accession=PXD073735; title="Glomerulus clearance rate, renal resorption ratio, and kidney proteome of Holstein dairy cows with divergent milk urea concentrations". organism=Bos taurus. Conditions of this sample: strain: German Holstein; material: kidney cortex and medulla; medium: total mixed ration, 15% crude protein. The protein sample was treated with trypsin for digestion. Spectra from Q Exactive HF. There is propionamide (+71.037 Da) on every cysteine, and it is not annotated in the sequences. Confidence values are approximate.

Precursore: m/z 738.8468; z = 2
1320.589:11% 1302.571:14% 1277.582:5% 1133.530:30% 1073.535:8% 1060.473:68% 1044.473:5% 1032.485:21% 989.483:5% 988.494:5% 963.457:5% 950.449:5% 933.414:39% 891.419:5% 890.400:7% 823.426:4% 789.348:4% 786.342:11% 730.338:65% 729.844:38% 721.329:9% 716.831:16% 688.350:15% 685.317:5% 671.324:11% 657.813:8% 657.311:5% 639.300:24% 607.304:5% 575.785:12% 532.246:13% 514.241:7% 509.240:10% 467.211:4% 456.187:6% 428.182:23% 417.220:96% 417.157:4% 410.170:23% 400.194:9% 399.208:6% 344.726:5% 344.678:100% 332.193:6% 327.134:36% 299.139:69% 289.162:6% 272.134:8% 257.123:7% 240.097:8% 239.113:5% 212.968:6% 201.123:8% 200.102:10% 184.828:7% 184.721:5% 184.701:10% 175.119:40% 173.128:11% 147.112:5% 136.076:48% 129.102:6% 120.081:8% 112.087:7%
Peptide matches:
#1 YYTVFDRDQNR (99%)
Elemental formula: C65H93N19O21
Calculated monoisotopic mass: 1475.6793 Da
Precursor mass error: -0.2 ppm
Share of listed intensity explained: 80%
Backbone bonds with an ion: 9 of 10
Measured neutral mass: 1475.679 Da
Fragment annotation: 112.09 (imm(R-NH3)); 120.08 (imm(F)); 136.08 (imm(Y)); 173.13 (internal-TV-CO); 175.12 (y1); 201.12 (internal-TV); 272.13 (y2-NH3); 289.16 (y2); 299.14 (a2); 327.13 (b2); 344.68 (y5++); 399.21 (y3-H2O); 400.19 (internal-RDQ); 410.17 (b3-H2O); 417.22 (y3); 428.18 (b3); 467.21 (y7-NH3++); 509.24 (b4-H2O); 514.24 (y4-H2O); 532.25 (y4); 575.79 (y9++); 657.31 (y10++); 671.32 (y5-NH3); 688.35 (y5); 729.84 (parent-H2O++); 730.34 (parent-NH3++); 786.34 (y6-NH3); 789.35 (b6); 933.41 (y7-NH3); 950.45 (y7); 1032.49 (y8-NH3); 1060.47 (b8); 1133.53 (y9-NH3); 1302.57 (b10)